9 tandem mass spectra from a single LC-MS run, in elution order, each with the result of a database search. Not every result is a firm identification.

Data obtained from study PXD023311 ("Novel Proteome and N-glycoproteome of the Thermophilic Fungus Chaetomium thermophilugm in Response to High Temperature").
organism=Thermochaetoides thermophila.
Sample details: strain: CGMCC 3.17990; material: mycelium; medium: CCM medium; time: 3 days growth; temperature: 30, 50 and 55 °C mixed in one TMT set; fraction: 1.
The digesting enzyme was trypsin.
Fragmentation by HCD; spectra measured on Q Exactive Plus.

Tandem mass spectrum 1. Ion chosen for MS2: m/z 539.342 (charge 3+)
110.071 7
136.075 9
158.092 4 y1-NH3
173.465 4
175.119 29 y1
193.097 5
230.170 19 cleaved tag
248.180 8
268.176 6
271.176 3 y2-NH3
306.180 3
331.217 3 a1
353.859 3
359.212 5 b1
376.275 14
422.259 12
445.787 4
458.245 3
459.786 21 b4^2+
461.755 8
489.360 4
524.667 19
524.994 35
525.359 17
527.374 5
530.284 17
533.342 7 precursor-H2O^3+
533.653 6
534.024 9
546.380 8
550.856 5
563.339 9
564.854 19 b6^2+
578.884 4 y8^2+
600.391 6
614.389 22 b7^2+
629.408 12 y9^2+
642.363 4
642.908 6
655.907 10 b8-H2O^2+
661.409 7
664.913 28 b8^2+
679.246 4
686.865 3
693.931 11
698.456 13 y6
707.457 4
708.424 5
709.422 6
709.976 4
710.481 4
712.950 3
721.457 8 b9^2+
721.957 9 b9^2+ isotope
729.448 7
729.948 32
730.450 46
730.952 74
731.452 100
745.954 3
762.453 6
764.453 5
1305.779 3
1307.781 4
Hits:
- (+229.16)-ETTK(+229.16)PLVTLR (99%)
Modified residues: a TMT 6/10/11-plex tag on the N-terminus and a TMT 6/10/11-plex tag on K4
Elemental formula: C67[13C]8H132N16[15N]2O20
From protein: Alpha-mannosidase (CTHT_0067100, G0SGP6)
Residues: 702-711
Measured neutral mass: 1615.004 Da
Termini: one end was not made by the enzyme
Order not fixed by the main ion series: T3-K4, P5-L6

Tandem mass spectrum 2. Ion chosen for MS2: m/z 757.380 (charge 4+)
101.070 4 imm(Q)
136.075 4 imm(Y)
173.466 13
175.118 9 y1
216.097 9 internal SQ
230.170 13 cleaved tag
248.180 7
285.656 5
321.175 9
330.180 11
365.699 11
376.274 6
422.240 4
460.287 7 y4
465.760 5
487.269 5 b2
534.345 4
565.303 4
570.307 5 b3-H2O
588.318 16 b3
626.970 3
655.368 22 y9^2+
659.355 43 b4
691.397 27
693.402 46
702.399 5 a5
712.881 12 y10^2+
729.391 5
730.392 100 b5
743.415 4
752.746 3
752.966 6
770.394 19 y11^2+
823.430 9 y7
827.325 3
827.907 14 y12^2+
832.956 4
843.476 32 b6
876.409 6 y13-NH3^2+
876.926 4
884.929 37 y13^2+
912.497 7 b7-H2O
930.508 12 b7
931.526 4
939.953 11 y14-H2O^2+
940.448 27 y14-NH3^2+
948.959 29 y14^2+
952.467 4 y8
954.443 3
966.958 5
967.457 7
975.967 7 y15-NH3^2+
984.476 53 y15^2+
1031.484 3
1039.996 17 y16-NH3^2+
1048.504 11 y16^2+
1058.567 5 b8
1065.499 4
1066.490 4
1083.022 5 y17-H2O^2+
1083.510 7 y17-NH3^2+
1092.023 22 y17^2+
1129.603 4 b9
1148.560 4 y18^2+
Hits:
- (+229.16)-EQTAALSQAQNDDDK(+229.16)EYAETALR as its M+1 isotope (99%)
Modified residues: a TMT 6/10/11-plex tag on the N-terminus and a TMT 6/10/11-plex tag on K15
Elemental formula: C121[13C]8H207N33[15N]2O48
From protein: Aminoglycoside phosphotransferase domain-containing protein (CTHT_0039690, G0S4C5)
Residues: 239-261
Measured neutral mass: 3025.491 Da (M+1 peak)
Order not fixed by the main ion series: E1-Q2, Y17-E19, T20-L22

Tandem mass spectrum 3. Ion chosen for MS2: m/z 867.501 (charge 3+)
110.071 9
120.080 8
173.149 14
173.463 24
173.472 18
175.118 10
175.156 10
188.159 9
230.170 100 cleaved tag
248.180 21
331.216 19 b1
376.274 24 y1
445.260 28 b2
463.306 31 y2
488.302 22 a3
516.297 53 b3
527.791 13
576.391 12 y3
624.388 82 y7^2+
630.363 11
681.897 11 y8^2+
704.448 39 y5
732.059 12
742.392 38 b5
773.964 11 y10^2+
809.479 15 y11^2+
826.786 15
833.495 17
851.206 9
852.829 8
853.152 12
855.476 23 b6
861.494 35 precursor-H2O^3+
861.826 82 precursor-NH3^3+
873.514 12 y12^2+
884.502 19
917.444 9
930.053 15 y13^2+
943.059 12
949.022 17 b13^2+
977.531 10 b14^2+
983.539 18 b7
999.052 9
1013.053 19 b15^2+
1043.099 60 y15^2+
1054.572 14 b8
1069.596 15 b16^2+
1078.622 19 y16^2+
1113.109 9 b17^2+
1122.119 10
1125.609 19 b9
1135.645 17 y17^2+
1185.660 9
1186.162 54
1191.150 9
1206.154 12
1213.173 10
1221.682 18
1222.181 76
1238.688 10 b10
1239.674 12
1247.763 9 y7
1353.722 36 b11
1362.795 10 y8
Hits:
- (+229.16)-TNAPEIQAAIDK(+229.16)E(+57.02)GAISK(+229.16) (65%)
- (+229.16)-TNAPEIQAAID(+57.02)K(+229.16)EGAISK(+229.16) (25%)
These differ only in where the modification sits.
From protein: ATP synthase subunit alpha (CTHT_0073120, G0SHR7)
Residues: 515-532
Measured neutral mass: 2599.481 Da

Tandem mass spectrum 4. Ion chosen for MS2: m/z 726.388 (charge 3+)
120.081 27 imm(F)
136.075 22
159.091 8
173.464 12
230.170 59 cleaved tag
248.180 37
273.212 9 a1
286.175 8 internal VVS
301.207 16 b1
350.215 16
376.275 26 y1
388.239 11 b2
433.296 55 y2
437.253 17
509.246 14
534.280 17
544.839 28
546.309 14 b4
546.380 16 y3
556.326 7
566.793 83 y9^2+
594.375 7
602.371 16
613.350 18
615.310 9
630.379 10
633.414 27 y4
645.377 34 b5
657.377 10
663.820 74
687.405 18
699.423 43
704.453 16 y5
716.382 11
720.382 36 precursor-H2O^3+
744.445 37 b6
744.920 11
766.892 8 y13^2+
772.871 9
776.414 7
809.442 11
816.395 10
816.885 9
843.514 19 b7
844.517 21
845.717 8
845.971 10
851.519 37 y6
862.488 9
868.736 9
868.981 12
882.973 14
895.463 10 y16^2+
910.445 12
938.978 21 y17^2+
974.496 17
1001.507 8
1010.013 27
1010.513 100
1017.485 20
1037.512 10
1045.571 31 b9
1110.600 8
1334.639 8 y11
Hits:
- (+229.16)-ASGTVVVSDSGDFASIGK(+229.16) plus a sodium ion in place of a proton (+21.982 Da), site not determined (90%)
From protein: Transaldolase (CTHT_0013420, G0S1F6)
Residues: 10-27
Measured neutral mass: 2176.142 Da

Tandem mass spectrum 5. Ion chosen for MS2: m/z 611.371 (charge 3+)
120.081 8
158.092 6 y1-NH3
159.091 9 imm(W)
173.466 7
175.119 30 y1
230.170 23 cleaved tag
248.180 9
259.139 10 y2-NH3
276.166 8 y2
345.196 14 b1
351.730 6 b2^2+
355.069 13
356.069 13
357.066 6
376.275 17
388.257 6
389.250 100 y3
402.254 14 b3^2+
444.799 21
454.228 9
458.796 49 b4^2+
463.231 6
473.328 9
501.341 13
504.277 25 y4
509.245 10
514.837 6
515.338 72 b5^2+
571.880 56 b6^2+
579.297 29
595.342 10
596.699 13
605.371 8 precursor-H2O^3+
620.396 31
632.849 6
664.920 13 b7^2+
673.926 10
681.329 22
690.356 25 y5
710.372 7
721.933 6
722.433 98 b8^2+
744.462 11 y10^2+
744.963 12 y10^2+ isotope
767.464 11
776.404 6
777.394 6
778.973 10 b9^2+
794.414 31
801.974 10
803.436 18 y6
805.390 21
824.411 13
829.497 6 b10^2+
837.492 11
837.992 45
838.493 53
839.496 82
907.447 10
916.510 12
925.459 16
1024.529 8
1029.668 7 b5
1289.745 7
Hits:
- (+229.16)-DK(+229.16)TLIIWN(+0.98)LTR (99%)
Modified residues: a TMT 6/10/11-plex tag on the N-terminus, a TMT 6/10/11-plex tag on K2 and deamidation on N8
Elemental formula: C79[13C]8H144N18[15N]2O22
From protein: Putative guanine nucleotide-binding protein (CTHT_0047160, G0S9U0)
Residues: 37-47
Measured neutral mass: 1831.091 Da
Order not fixed by the main ion series: none

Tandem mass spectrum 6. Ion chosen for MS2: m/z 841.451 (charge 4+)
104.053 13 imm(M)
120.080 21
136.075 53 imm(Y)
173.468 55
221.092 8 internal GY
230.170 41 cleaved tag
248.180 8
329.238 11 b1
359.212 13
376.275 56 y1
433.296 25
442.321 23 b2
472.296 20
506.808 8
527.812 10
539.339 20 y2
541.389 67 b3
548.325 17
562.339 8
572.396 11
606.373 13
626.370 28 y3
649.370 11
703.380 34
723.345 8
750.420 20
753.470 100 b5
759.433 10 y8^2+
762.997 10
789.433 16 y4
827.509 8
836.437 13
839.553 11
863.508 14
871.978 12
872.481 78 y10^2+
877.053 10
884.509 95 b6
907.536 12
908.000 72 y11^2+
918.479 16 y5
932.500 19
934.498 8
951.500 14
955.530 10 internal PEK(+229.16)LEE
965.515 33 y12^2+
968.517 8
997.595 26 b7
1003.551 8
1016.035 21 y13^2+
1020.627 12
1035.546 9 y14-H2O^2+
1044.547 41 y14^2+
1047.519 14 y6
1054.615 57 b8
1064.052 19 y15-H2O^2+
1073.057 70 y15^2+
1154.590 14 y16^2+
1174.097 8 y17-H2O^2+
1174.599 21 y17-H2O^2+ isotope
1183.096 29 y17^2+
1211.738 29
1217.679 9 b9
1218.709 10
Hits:
- (+229.16)-VIVPDMLGYGGTDAPEK(+229.16)LEEYSYK(+229.16) as its M+1 isotope (99%)
Modified residues: a TMT 6/10/11-plex tag on the N-terminus, a TMT 6/10/11-plex tag on K17 and a TMT 6/10/11-plex tag on K24
Elemental formula: C145[13C]12H244N29[15N]3O46S
From protein: AB hydrolase-1 domain-containing protein (CTHT_0024670, G0S5L4)
Residues: 135-158
Measured neutral mass: 3361.775 Da (M+1 peak)
Order not fixed by the main ion series: P4-D5, P15-E16, K17-L18

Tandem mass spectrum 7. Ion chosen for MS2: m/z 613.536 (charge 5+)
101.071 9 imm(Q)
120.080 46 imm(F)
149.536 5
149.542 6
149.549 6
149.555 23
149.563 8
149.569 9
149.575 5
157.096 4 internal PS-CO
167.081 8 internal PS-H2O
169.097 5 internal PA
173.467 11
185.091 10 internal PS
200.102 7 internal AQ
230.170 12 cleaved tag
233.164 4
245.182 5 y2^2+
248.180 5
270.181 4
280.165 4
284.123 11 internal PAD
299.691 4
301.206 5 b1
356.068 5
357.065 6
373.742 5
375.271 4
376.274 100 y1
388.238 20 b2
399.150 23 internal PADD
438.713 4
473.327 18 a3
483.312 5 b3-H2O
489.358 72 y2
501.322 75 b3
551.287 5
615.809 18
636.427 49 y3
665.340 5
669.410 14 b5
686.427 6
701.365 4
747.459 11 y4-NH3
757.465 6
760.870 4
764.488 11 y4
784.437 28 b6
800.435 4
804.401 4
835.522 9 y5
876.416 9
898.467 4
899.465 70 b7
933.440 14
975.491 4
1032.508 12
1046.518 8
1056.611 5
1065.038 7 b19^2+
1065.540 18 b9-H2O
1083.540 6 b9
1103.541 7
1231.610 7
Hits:
- (+229.16)-ASLPADDPSIGPAIQHAEEVAQFLK(+229.16) as its M+1 isotope (99%)
Modified residues: a TMT 6/10/11-plex tag on the N-terminus and a TMT 6/10/11-plex tag on K25
Elemental formula: C132[13C]8H222N32[15N]2O42
From protein: Mitochondrial zinc maintenance protein 1, mitochondrial (CTHT_0006320, G0RYD7)
Residues: 41-65
Measured neutral mass: 3062.644 Da (M+1 peak)
Order not fixed by the main ion series: P4-A5, P8-S9, I10-E19

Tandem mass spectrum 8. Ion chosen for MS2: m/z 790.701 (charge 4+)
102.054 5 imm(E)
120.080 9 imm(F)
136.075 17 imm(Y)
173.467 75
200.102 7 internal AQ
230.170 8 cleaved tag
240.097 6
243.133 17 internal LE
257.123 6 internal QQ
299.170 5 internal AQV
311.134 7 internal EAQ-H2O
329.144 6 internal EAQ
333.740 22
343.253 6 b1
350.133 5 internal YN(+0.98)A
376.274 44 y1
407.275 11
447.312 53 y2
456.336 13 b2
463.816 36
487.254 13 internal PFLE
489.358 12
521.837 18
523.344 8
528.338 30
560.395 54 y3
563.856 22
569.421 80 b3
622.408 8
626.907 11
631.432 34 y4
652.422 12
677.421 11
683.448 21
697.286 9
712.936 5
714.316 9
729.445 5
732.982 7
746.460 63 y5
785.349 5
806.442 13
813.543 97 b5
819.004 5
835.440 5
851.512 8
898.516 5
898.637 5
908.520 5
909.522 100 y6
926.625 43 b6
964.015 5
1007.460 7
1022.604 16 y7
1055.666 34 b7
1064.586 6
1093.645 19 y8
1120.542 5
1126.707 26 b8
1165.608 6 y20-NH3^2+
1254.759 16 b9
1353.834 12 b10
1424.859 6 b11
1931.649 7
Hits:
- (+229.16)-LLLPFLEAQVASGNQQQAIYN(+0.98)ALAK(+229.16) (99%)
Modified residues: a TMT 6/10/11-plex tag on the N-terminus, deamidation on N21 and a TMT 6/10/11-plex tag on K25
Elemental formula: C139[13C]8H237N33[15N]2O41
From protein: Clathrin heavy chain (CTHT_0072960, G0SHQ1)
Residues: 865-889
Measured neutral mass: 3158.775 Da
Order not fixed by the main ion series: P4-F5, S12-Q17

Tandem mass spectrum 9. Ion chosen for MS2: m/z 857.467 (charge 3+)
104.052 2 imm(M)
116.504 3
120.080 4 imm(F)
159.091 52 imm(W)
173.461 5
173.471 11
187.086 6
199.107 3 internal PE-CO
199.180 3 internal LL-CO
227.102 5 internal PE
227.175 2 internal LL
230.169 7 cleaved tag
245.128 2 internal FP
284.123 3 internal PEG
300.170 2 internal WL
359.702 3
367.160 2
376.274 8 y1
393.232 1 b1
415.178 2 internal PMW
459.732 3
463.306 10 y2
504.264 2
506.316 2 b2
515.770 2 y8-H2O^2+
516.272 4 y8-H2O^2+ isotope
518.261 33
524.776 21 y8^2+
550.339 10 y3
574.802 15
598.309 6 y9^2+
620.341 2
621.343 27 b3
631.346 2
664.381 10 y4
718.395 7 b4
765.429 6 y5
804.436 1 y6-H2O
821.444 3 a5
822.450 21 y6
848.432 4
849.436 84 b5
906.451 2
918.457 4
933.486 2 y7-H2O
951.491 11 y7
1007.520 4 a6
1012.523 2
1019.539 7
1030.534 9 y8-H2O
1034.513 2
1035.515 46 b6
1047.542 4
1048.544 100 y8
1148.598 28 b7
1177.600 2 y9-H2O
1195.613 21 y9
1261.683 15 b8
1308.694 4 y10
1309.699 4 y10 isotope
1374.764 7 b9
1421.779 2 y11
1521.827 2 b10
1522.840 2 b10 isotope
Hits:
- (+229.16)-YLDPMWLLLFPEGTNSSK(+229.16) as its M+1 isotope (99%)
Modified residues: a TMT 6/10/11-plex tag on the N-terminus and a TMT 6/10/11-plex tag on K18
Elemental formula: C115[13C]8H187N23[15N]2O32S
From protein: Acyltransferase-like protein (CTHT_0068560, G0SH37)
Residues: 220-237
Measured neutral mass: 2569.379 Da (M+1 peak)
Order not fixed by the main ion series: none